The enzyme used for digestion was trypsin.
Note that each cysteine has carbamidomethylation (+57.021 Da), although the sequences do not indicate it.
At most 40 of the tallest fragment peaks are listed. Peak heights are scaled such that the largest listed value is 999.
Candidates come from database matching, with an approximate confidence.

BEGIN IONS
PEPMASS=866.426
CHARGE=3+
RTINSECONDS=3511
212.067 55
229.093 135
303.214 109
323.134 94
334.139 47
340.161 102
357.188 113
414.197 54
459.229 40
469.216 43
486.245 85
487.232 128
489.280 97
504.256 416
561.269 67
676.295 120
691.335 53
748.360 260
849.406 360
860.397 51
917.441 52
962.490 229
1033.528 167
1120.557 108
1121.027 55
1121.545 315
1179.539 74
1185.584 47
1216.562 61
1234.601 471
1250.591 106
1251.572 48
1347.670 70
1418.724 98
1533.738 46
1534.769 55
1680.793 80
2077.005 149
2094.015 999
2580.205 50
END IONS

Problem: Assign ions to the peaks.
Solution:
y2: 303.214
y4: 489.280
y6: 691.335
y7: 748.360
y8: 849.406
y9: 962.490
y10: 1033.528
y11: 1120.557
y12: 1234.601
y13: 1347.670
y14: 1418.724
y15: 1533.738
y21: 2094.015
y22^2: 1121.027
b2: 229.093
b3: 357.188
b4: 504.256
b9: 917.441
b9^2: 459.229
b11: 1179.539
b12: 1250.591
y21-NH3: 2077.005
b2-NH3: 212.067
b3-NH3: 340.161
b4-H2O: 486.245
b4-NH3: 487.232
internal-AFD: 334.139
internal-DAIN: 414.197
internal-PSSAAF: 561.269

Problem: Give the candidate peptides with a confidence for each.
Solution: NNKFPSSAAFDAINSALTGSDADRK [high]

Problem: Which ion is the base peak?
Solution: The ion y21 gives the peak at m/z 2094.015; it corresponds to the last 21 residues (PSSAAFDAINSALTGSDADRK), charge 1+.

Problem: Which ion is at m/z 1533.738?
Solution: The ion y15 accounts for m/z 1533.738: the last 15 residues (DAINSALTGSDADRK), charge 1+.

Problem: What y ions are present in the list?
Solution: y2, y4, y6, y7, y8, y9, y10, y11, y12, y13, y14, y15, y21 and y22.